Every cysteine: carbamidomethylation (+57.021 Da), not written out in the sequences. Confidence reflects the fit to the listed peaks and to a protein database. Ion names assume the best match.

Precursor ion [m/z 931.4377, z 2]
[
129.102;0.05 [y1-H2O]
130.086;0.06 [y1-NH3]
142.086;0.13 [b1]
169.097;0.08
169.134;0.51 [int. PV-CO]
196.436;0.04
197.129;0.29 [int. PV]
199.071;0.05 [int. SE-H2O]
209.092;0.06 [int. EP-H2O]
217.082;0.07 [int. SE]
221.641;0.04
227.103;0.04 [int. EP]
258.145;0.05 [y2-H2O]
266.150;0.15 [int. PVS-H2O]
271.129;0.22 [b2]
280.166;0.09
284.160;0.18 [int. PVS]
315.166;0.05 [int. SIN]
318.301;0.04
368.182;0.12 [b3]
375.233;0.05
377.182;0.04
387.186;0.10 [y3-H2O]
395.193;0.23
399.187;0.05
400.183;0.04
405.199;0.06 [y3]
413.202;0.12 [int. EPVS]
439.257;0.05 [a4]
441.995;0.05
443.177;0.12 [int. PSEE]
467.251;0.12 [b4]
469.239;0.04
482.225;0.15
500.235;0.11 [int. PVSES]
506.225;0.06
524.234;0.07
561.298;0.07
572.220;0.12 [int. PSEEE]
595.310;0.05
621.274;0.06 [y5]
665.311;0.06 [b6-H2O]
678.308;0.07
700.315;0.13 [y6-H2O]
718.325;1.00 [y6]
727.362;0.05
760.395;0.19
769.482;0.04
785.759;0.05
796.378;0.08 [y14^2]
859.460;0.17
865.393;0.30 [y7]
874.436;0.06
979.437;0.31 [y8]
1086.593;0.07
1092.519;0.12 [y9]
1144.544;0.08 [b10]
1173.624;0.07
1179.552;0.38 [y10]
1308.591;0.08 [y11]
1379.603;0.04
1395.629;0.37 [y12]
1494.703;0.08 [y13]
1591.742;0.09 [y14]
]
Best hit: [+42.0106]-VEPVSESINFPSEEEK (0.99)
Modifications: acetylation on the N-terminus | Formula: C81H124N18O32 | Calculated mass: 1860.8629 Da | Share of listed intensity explained: 75% | Cleavages seen: 12 of 15 | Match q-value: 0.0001 | Source protein: Isoleucine--tRNA ligase, cytoplasmic (IARS1, A0A671U5C9) | Position in protein: 28-43 | Organism: Sparus aurata | Measured neutral mass: 1860.861 Da
Probable co-eluting peptide: AASTSAPAPASTSSGDLFSNIVAQGETVR [z=3] - y3 375.233, y5 561.298, y7 760.395, y8 859.460, y10 1086.593, y11 1173.624

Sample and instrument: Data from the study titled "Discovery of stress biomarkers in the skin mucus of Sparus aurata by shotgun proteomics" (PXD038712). Biological source: Sparus aurata. Conditions of this sample: material: skin mucus; treatment: hypoxia. Digestion was done with trypsin. Spectra were acquired on Q Exactive.